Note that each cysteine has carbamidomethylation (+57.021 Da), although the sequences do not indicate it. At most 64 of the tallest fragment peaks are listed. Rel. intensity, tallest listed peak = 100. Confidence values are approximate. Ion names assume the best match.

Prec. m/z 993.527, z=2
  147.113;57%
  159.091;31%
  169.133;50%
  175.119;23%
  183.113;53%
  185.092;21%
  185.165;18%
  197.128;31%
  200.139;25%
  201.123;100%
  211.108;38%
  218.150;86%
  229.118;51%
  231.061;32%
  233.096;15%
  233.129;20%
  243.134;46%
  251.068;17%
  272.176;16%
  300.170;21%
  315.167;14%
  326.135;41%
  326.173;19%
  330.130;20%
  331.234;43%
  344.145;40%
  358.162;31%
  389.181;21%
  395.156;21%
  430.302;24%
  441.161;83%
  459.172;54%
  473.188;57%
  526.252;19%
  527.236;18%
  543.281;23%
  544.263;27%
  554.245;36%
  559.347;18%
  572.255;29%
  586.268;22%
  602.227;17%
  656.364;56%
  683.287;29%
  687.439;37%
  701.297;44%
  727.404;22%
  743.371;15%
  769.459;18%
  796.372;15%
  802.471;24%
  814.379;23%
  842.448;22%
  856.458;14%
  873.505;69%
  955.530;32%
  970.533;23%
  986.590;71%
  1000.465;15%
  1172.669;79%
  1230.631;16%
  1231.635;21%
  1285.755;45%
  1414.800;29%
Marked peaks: 147.113 [y1 +K], 218.150 [y2 +A], 331.234 [y3 +I], 430.302 [y4 +V], 559.347 [y5 +E], 687.439 [y6 +K], 802.471 [y7 +D], 873.505 [y8 +A], 986.590 [y9 +I], 1172.669 [y10 +W], 1285.755 [y11 +L], 1414.800 [y12 +E], 229.118 [b2 +EV], 344.145 [b3 +D], 459.172 [b4 +D], 572.255 [b5 +L], 701.297 [b6 +E], 814.379 [b7 +L], 1000.465 [b8 +W], 200.139 [y2-H2O], 211.108 [b2-H2O], 326.135 [b3-H2O], 441.161 [b4-H2O], 554.245 [b5-H2O], 683.287 [b6-H2O], 796.372 [b7-H2O], 201.123 [a2], 544.263 [a5], 231.061 [internal-DD], 243.134 [internal-LE], 272.176 [internal-LW-CO], 300.170 [internal-LW], 315.167 [internal-ADK], 330.130 [internal-VDD], 358.162 [internal-DLE], 473.188 [internal-DDLE], 159.091 [immonium W]
Call: EVDDLELWIADKEVIAK (0.99)
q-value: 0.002 | Residues whose order the peaks leave open: E1-V2

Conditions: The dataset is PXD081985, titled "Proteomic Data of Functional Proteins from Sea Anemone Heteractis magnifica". Proteins of the sea anemone Heteractis magnifica tentacle and column were profiled by integrating transcriptome and shotgun proteomics to catalogue venom and functional protein families. This deposit holds tissue proteome runs; the tissues were compared descriptively. The sample: organism: Heteractis magnifica; material: tentacle tissue. Proteins were digested with trypsin. Fragmentation by HCD; spectra measured on Q Exactive.